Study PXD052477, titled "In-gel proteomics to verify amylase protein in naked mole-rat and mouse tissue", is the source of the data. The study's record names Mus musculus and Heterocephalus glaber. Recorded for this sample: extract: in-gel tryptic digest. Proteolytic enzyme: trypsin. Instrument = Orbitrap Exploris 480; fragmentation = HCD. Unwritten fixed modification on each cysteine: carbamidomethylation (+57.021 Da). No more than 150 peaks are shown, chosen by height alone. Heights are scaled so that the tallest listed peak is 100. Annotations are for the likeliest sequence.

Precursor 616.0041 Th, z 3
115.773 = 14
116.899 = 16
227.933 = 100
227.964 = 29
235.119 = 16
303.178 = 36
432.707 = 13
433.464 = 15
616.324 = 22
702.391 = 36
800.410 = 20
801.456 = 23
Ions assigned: y(2) +QR (303.178) | y(6) (702.391) | y(7) +V (801.456) | b(2) +HP (235.119) | b(7)-H2O (800.410)
Candidate peptides:
  HPQVQEVQVVGVKDQR | fairly high, 90%
Mods: none; Chemical formula: C79H132N26O25; Mass error: +2.6 ppm; Share of listed intensity explained: 39%; Backbone bonds with an ion: 4 of 15; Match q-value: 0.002